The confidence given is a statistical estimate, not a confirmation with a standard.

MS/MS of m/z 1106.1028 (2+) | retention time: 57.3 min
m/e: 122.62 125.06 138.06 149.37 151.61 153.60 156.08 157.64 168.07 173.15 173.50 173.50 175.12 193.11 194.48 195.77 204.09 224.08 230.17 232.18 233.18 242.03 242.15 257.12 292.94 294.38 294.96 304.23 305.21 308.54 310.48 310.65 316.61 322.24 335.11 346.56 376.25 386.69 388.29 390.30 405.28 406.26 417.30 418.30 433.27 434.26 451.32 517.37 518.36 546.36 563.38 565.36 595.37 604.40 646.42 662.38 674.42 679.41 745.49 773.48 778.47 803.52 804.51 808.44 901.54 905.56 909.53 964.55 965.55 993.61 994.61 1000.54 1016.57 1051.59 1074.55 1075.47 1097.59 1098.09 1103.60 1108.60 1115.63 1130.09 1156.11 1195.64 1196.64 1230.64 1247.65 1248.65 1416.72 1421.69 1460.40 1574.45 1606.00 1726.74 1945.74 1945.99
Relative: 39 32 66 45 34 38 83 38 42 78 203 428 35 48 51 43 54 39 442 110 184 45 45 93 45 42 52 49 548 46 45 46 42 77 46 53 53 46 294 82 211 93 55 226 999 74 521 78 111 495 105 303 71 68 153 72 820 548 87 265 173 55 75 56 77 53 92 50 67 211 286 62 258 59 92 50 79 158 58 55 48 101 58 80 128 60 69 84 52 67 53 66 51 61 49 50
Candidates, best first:
#1 (+304.21)-QLQVQDSGSWVNNK(+304.21) (99%)
Elemental formula: C84[13C]14H157N23[15N]4O30
Monoisotopic mass: 2210.1941 Da
Mass error: -1.4 ppm
Bond coverage: 13 of 13
Protein match: S-phase cyclin A-associated protein in the ER (Scaper, A0ABK0M1U7)
Position in protein: 908-921
Taxon: Rattus norvegicus
Measured neutral mass: 2210.191 Da
Fragment matches: b1 at 433.27, b3 at 674.42, intact tag at 305.21, y3 at 679.41, y1 at 451.32, b2 at 546.36, y2 at 565.36, b4 at 773.48, b6 at 1016.57, a1 at 405.28, y4 at 778.47, prec-17^2+ iso1 at 1098.09, a3 at 646.42, a2 at 518.36, a4 at 745.49, b9 iso1 at 1248.65, y8 at 1195.64, prec-17^2+ at 1097.59, b5 at 901.54, y3-17 at 662.38, b9 at 1247.65, y10-17 at 1421.69, y6 at 1051.59, b7 at 1103.60, y7 at 1108.60, b10-17 at 1416.72, y5 at 964.55, LQ internal at 242.15

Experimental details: This one is from Rattus norvegicus. Sample conditions: material: whole brain. Digestion of the proteins employed trypsin. The spectra come from Orbitrap Fusion, and fragmentation was by HCD.